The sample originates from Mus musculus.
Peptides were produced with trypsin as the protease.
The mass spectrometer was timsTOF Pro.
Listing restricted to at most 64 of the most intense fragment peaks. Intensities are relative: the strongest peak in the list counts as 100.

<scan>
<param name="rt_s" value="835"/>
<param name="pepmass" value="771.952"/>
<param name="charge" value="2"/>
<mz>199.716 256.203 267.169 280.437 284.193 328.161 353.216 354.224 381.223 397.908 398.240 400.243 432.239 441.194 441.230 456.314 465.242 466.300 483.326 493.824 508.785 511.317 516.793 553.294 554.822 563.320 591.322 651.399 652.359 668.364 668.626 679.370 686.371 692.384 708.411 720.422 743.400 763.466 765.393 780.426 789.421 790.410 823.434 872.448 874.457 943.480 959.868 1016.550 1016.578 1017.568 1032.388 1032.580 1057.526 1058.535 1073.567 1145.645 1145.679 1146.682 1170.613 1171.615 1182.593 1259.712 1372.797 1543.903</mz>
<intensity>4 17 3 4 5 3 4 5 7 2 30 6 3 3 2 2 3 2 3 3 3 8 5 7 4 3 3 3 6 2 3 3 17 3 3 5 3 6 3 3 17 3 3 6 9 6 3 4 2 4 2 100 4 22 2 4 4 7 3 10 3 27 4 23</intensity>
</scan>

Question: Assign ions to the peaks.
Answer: y3 = 381.22 | y6 = 708.41 | y9 = 1032.58 | y9(2+) = 516.79 | y10 = 1145.68 | y11 = 1259.71 | y12 = 1372.80 | b2 = 284.19 | b3 = 398.24 | b4 = 511.32 | b10-NH3 = 1145.65 | a2 = 256.20 | a4 = 483.33 | int. DIVH = 465.24 | int. PINDI = 553.29

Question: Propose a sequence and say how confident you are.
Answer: (+57.02)-LLNIPINDIVHPK 0.85

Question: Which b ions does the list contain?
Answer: b2, b3 and b4.

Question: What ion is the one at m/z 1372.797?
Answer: That peak, m/z 1372.797, is y12: the last 12 residues (LNIPINDIVHPK), charge 1+.